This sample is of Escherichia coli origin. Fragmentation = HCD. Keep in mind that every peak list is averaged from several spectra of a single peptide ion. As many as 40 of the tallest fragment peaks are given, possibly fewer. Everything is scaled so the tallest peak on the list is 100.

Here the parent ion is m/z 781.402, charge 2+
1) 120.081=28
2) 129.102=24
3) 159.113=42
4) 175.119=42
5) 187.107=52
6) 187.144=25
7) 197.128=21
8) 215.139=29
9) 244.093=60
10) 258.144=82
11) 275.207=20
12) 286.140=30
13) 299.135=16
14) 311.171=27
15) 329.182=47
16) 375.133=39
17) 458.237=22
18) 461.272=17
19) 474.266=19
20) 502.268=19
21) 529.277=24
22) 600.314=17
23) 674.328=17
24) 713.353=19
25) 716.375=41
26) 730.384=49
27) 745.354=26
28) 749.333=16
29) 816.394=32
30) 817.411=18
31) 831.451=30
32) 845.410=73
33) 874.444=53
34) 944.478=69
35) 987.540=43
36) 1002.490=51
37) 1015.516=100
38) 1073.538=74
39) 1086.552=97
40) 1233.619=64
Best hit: SVAAFAAVDQQGIER
Confidence: very strong, 99%
Molecular formula: C67H108N20O23
Intensity explained: 61%
Backbone bonds with an ion: 10 of 14
Protein: TVP38/TMEM64 family inner membrane protein YdjZ (ydjZ, P76221)
Residues the ladder does not order: S1-V2, G12-E14
Explained peaks: 175.12 is y_1, 474.27 is y_4, 730.38 is y_6, 845.41 is y_7, 944.48 is y_8, 1015.52 is y_9, 1086.55 is y_10, 1233.62 is y_11, 187.11 is b_2, 258.14 is b_3, 329.18 is b_4, 713.35 is y_6-17, 311.17 is b_4-18, 458.24 is b_5-18, 529.28 is b_6-18, 600.31 is b_7-18, 159.11 is a_2, 244.09 is DQ internal, 286.14 is AVD internal, 120.08 is immonium F